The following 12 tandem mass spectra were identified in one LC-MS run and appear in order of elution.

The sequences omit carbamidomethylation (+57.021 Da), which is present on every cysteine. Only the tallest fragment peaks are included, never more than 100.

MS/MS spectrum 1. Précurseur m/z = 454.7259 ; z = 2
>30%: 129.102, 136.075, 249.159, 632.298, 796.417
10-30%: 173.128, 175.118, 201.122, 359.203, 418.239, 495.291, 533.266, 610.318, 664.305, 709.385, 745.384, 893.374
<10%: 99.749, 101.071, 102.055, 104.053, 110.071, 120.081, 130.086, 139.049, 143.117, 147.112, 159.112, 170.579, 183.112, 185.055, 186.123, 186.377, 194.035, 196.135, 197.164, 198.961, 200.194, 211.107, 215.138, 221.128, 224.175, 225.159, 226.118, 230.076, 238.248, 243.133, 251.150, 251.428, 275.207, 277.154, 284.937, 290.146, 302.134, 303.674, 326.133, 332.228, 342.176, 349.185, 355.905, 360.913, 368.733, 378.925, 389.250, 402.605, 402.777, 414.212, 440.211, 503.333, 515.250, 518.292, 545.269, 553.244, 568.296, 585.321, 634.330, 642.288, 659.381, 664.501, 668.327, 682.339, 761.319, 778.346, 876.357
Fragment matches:
175.118: y(1)
359.203: y(3)
545.269: y(5)
632.298: y(6)
745.384: y(7)
277.154: b(2)
342.176: y(3)-NH3
249.159: a(2)
102.055: imm E
136.075: imm Y
Peptide candidates: {"YLSGEPSR": "98%"}
Elemental formula: C39H61N11O14; Observed mass: 907.437 Da
Probably mixed in: LSVDYGKK, charge 2, m/z 455.25; its peaks: y(1) 147.112, b(2) 201.122, y(2) 275.207, y(3) 332.228, y(4) 495.291, y(5) 610.318, y(6) 709.385, y(7) 796.417

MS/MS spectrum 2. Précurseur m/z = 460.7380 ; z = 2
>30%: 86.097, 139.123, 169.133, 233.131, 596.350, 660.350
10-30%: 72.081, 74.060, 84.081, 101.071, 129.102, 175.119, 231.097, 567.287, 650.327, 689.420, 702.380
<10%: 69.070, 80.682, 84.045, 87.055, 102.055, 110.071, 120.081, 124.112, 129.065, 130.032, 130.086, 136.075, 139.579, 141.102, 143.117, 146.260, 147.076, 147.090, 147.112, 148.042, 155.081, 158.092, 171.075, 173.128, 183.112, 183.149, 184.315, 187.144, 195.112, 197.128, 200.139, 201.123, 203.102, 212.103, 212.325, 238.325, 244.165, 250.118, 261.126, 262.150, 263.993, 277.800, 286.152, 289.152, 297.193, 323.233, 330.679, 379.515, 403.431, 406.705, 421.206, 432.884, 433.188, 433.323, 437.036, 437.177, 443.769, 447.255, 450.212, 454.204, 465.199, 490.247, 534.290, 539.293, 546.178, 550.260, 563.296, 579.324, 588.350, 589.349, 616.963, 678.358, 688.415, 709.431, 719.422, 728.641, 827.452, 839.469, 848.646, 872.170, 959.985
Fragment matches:
175.119: y(1)
450.212: y(3)
563.296: y(4)
660.350: y(5)
330.679: y(5)^2+
261.126: b(2)
158.092: y(1)-NH3
286.152: y(2)-NH3
433.188: y(3)-NH3
596.350: y(5)-CH4SO
709.431: y(6)-CH4SO
197.128: b(2)-CH4SO
233.131: a(2)
84.045: imm Q-NH3
86.097: imm L/I
101.071: imm Q
Peptide candidates: {"M[+15.9949]LPIM[+15.9949]QR": "98%"}
Elemental formula: C38H69N11O11S2; Observed mass: 919.461 Da

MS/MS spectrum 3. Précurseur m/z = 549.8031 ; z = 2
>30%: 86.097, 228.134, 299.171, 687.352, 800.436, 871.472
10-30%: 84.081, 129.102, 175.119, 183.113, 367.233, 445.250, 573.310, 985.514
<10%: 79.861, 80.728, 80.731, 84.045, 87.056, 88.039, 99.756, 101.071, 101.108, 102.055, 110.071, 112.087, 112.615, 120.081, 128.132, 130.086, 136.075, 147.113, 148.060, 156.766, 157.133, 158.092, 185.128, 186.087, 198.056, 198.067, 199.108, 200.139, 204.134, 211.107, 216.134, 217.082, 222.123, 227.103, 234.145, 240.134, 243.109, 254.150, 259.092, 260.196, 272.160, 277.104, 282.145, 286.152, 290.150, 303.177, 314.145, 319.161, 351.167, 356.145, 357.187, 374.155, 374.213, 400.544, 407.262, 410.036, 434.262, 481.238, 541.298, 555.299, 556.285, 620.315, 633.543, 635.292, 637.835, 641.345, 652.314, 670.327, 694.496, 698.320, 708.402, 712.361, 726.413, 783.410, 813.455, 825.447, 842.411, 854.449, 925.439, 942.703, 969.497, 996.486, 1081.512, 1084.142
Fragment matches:
175.119: y(1)
303.177: y(2)
374.213: y(3)
445.250: y(4)
573.310: y(5)
687.352: y(6)
800.436: y(7)
871.472: y(8)
985.514: y(9)
228.134: b(2)
299.171: b(3)
158.092: y(1)-NH3
286.152: y(2)-NH3
357.187: y(3)-NH3
556.285: y(5)-NH3
670.327: y(6)-NH3
783.410: y(7)-NH3
854.449: y(8)-NH3
211.107: b(2)-NH3
282.145: b(3)-NH3
200.139: a(2)
157.133: int. AL-CO
185.128: int. AL
186.087: int. NA
243.109: int. NQ
314.145: int. NQA
84.045: imm Q-NH3
86.097: imm L/I
87.056: imm N
101.071: imm Q
112.087: imm R-NH3
Peptide candidates: {"LNALNQAAQR": "99%"}
Elemental formula: C45H79N17O15; Observed mass: 1097.592 Da

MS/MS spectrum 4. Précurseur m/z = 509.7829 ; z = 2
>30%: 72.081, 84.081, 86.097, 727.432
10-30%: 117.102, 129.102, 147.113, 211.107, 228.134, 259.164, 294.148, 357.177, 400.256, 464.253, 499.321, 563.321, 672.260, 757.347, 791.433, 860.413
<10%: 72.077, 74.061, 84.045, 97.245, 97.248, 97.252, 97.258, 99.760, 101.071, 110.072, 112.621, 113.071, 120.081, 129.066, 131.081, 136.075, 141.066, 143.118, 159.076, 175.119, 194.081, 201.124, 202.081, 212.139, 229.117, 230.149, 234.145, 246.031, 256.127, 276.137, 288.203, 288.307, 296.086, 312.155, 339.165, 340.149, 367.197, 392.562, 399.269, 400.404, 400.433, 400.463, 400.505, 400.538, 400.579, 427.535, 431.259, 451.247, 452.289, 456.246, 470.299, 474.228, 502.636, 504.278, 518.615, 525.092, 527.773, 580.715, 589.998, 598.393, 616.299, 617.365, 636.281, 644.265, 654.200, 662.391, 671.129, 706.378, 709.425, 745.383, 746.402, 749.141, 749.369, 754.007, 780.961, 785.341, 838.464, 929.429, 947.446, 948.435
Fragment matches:
147.113: y(1)
294.148: y(2)
464.253: y(4)
563.321: y(5)
662.391: y(6)
791.433: y(7)
228.134: b(2)
357.177: b(3)
456.246: b(4)
129.102: y(1)-H2O
230.149: y(2)-CH4SO
276.137: y(2)-H2O
400.256: y(4)-CH4SO
499.321: y(5)-CH4SO
598.393: y(6)-CH4SO
727.432: y(7)-CH4SO
451.247: y(8)-H2O^2+
211.107: b(2)-NH3
339.165: b(3)-H2O
340.149: b(3)-NH3
72.081: imm V
84.045: imm E-H2O
84.081: imm K-NH3
86.097: imm L/I
101.071: imm Q
Peptide candidates: {"VQEVVGIM[+15.9949]K": "99%"}
Elemental formula: C44H79N11O14S; Observed mass: 1017.551 Da

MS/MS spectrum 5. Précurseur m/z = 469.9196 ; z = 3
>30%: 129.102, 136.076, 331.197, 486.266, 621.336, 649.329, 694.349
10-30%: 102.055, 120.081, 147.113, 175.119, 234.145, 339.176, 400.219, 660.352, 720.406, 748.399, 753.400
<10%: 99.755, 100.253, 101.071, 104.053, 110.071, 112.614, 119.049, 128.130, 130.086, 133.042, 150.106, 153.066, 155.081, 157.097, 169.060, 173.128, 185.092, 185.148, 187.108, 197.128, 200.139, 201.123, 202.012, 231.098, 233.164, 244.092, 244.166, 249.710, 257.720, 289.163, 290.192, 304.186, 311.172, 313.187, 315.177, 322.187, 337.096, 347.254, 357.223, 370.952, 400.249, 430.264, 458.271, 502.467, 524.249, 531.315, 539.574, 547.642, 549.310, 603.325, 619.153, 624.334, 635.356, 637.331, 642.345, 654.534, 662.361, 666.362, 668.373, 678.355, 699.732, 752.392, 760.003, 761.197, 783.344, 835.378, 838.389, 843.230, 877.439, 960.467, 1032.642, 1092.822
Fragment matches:
147.113: y(1)
234.145: y(2)
331.197: y(3)
430.264: y(4)
531.315: y(5)
660.352: y(6)
357.223: b(3)
486.266: b(4)
649.329: b(5)
748.399: b(6)
877.439: b(7)
129.102: y(1)-H2O
130.086: y(1)-NH3
313.187: y(3)-H2O
157.097: y(3)-H2O^2+
642.345: y(6)-H2O
960.467: b(8)-H2O
458.271: a(4)
621.336: a(5)
720.406: a(6)
173.128: int. TV-CO
185.092: int. PS
197.128: int. VP
201.123: int. TV
231.098: int. ET
102.055: imm E
136.076: imm Y
Peptide candidates: {"SRIEYVETVPSK": "99%"}
Elemental formula: C62H102N16O21; Observed mass: 1406.737 Da

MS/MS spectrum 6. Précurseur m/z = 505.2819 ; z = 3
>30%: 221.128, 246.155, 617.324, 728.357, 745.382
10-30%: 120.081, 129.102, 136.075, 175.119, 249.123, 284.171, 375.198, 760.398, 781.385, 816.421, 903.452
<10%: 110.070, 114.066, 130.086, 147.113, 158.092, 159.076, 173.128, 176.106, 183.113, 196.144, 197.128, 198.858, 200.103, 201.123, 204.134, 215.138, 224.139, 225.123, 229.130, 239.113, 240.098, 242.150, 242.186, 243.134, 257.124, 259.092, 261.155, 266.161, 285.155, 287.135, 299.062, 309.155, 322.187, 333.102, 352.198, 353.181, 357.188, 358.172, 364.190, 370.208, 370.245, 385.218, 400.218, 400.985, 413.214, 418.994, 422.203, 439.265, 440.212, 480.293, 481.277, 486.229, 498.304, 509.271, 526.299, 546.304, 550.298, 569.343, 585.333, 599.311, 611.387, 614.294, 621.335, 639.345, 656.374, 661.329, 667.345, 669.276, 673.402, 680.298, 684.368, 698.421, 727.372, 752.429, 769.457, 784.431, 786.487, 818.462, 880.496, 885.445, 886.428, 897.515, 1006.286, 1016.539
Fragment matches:
175.119: y(1)
246.155: y(2)
375.198: y(3)
617.324: y(5)
745.382: y(6)
816.421: y(7)
903.452: y(8)
1016.539: y(9)
242.186: b(2)
370.245: b(3)
498.304: b(4)
611.387: b(5)
698.421: b(6)
769.457: b(7)
897.515: b(8)
158.092: y(1)-NH3
229.130: y(2)-NH3
357.188: y(3)-H2O
358.172: y(3)-NH3
486.229: y(4)-H2O
599.311: y(5)-H2O
727.372: y(6)-H2O
728.357: y(6)-NH3
364.190: y(6)-H2O^2+
885.445: y(8)-H2O
886.428: y(8)-NH3
480.293: b(4)-H2O
481.277: b(4)-NH3
752.429: b(7)-NH3
880.496: b(8)-NH3
159.076: int. SA
173.128: int. LS-CO
183.113: int. LS-H2O
200.103: int. AQ
201.123: int. LS
215.138: int. LE-CO
225.123: int. LE-H2O
242.150: int. QL
243.134: int. LE
257.124: int. QQ
259.092: int. EE
287.135: int. SAQ
370.208: int. QQL
385.218: int. KQQ
400.218: int. QLSA
Peptide candidates: {"IKQQLSAQLEEAR": "98%"}
Elemental formula: C64H112N20O22; Observed mass: 1512.824 Da

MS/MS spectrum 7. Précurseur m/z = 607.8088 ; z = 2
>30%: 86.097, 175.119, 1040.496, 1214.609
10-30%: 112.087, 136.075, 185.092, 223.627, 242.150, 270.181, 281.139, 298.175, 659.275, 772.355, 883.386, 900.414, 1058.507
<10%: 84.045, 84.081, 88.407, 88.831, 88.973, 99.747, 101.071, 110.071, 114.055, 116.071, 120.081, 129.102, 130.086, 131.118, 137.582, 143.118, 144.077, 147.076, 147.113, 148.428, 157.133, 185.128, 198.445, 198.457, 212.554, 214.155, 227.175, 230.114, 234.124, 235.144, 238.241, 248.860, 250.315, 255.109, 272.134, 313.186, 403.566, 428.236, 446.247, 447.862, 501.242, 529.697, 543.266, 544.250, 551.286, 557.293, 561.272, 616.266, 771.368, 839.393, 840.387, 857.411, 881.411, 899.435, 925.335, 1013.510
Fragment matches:
175.119: y(1)
446.247: y(3)
561.272: y(4)
551.286: y(9)^2+
114.055: b(1)
185.092: b(2)
298.175: b(3)
1040.496: b(9)
272.134: y(2)-H2O
428.236: y(3)-H2O
543.266: y(4)-H2O
544.250: y(4)-NH3
659.275: y(5)-NH3
771.368: y(6)-H2O
772.355: y(6)-NH3
899.435: y(7)-H2O
900.414: y(7)-NH3
1013.510: y(8)-NH3
270.181: a(3)
1214.609: precursor
157.133: int. AI-CO
185.128: int. AI
214.155: int. IQ-CO
242.150: int. IQ
313.186: int. AIQ
84.045: imm Q-NH3
86.097: imm L/I
101.071: imm Q
112.087: imm R-NH3
Peptide candidates: {"[+42.0106]-AAIQLDDRDR": "99%"}
Elemental formula: C49H83N17O19; Observed mass: 1213.603 Da

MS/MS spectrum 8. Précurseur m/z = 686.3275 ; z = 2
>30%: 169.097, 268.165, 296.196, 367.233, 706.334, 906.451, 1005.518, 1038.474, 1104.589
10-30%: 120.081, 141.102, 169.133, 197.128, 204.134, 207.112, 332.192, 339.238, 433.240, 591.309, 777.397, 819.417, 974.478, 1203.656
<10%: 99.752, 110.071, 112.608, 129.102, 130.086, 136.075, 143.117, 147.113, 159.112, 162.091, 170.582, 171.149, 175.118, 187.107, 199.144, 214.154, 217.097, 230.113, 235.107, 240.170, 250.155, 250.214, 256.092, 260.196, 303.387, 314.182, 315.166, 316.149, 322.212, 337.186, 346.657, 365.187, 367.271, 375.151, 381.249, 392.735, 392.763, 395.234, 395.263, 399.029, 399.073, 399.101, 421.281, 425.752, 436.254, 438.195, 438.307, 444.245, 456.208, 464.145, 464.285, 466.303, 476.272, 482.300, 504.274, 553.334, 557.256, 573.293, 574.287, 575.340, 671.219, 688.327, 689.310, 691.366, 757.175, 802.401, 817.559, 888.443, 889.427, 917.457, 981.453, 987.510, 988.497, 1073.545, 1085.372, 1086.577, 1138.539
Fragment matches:
147.113: y(1)
260.196: y(2)
476.272: y(4)
575.340: y(5)
777.397: y(7)
981.453: y(9)
1038.474: y(10)
235.107: b(2)
129.102: y(1)-H2O
130.086: y(1)-NH3
917.457: y(9)-CH4SO
974.478: y(10)-CH4SO
1073.545: y(11)-CH4SO
217.097: b(2)-H2O
207.112: a(2)
120.081: imm F
Peptide candidates: {"FSVGGM[+15.9949]SDVSEIK": "90%"}
Elemental formula: C58H94N14O22S; Observed mass: 1370.640 Da
Probably mixed in: APVVVSIDSATQGK, charge 2, m/z 686.38; its peaks: b(2) 169.097, y(2) 204.134, b(3) 268.165, y(3) 332.192, b(4) 367.233, y(4) 433.240, b(5) 466.303, y(5) 504.274, b(6) 553.334, y(6) 591.309, y(7) 706.334, y(8) 819.417, y(9) 906.451, y(10) 1005.518, y(11) 1104.589, y(12) 1203.656

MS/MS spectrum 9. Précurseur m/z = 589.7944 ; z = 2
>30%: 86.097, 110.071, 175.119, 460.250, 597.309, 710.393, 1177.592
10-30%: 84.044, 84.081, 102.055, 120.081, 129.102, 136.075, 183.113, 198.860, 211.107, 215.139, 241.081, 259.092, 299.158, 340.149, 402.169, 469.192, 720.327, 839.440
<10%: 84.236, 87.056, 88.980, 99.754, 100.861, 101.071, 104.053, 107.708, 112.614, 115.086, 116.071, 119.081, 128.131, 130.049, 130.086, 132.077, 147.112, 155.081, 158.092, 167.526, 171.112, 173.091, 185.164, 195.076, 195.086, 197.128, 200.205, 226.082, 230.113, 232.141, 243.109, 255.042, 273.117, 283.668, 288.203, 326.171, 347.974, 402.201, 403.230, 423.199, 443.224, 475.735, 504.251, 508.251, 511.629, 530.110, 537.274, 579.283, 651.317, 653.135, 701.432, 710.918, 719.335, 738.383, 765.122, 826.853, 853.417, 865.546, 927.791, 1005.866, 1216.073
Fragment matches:
175.119: y(1)
403.230: y(3)
460.250: y(4)
597.309: y(5)
299.158: y(5)^2+
710.393: y(6)
839.440: y(7)
211.107: b(2)
340.149: b(3)
469.192: b(4)
719.335: b(6)
158.092: y(1)-NH3
273.117: y(2)-NH3
443.224: y(4)-NH3
475.735: y(8)-H2O^2+
84.044: a(1)
183.113: a(2)
171.112: int. GL
195.086: int. HG
241.081: int. EE-H2O
259.092: int. EE
423.199: int. HGLD
86.097: imm L/I
101.071: imm Q
102.055: imm E
110.071: imm H
Peptide candidates: {"[-17.0265]-QVEEIHGLDR": "99%"}
Elemental formula: C50H79N15O18; Observed mass: 1177.574 Da

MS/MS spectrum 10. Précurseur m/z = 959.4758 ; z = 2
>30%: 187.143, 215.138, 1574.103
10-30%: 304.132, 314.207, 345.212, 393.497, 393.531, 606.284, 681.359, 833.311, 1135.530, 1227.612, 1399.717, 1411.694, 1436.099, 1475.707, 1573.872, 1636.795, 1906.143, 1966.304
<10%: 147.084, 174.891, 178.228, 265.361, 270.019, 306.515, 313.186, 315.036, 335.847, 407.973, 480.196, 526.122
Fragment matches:
345.212: y(3)
1135.530: y(10)
1475.707: y(14)
215.138: b(2)
314.207: b(3)
1227.612: y(12)-CH4SO
1411.694: y(14)-CH4SO
187.143: a(2)
Peptide candidates: {"TIVEPSGVAM[+15.9949]DIDQTPTK": "90%"}
Elemental formula: C81H136N20O31S; Observed mass: 1916.937 Da

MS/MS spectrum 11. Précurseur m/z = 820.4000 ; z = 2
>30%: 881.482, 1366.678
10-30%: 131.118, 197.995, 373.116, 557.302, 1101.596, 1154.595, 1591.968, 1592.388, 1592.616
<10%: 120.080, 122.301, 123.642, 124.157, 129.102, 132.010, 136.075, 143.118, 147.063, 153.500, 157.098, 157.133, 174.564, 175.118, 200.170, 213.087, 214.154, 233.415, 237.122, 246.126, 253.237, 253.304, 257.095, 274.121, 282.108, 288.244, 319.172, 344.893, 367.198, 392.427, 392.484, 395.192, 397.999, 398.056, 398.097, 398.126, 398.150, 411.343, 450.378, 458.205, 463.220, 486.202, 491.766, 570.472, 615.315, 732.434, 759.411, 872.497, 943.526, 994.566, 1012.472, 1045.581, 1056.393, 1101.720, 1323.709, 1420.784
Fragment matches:
175.118: y(1)
557.302: y(5)
881.482: y(8)
994.566: y(9)
1154.595: y(10)
1366.678: y(12)
274.121: b(2)
486.202: b(4)
246.126: a(2)
458.205: a(4)
213.087: int. PD
373.116: int. CPD
Peptide candidates: {"LCPDCIPNIPTSPR": "90%"}
Elemental formula: C69H114N20O22S2; Observed mass: 1638.785 Da

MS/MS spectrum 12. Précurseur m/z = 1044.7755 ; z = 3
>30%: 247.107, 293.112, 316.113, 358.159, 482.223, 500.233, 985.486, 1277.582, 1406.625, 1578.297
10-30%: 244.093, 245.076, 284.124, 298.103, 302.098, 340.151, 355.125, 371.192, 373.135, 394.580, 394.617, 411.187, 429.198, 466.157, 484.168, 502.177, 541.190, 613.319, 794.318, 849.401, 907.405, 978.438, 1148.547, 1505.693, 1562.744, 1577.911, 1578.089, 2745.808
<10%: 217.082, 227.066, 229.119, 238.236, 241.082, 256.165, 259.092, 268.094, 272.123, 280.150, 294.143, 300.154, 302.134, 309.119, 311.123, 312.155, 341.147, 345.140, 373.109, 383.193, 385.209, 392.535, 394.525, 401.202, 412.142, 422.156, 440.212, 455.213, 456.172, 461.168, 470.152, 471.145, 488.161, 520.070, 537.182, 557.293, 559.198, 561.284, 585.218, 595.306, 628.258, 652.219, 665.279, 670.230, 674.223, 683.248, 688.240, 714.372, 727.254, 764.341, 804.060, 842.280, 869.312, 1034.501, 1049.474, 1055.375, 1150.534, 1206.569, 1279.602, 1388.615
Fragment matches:
311.123: y(2)
683.248: y(6)
869.312: y(8)
1055.375: y(10)
245.076: b(2)
358.159: b(3)
429.198: b(4)
500.233: b(5)
613.319: b(6)
985.486: b(9)
1148.547: b(10)
1277.582: b(11)
1406.625: b(12)
1505.693: b(13)
293.112: y(2)-H2O
422.156: y(3)-H2O
227.066: b(2)-H2O
340.151: b(3)-H2O
411.187: b(4)-H2O
482.223: b(5)-H2O
595.306: b(6)-H2O
1388.615: b(12)-H2O
217.082: a(2)
401.202: a(4)
229.119: int. DL
241.082: int. EE-H2O
244.093: int. GEG
256.165: int. LAA
259.092: int. EE
272.123: int. GVD
284.124: int. VDS-H2O
298.103: int. EGE-H2O
300.154: int. DLA
302.098: int. DGE
302.134: int. VDS
316.113: int. EGE
371.192: int. DLAA
373.135: int. GEGE
385.209: int. AALE
537.182: int. DYEE
Peptide candidates: {"EDLAALEKDYEEVGVDSVDGEGEGEGEEY": "99%"}
Elemental formula: C131H194N30O59; Observed mass: 3131.305 Da

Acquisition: This one is from Schistosoma mansoni. The protease here was trypsin. What were the spectra measured on? Q Exactive HF.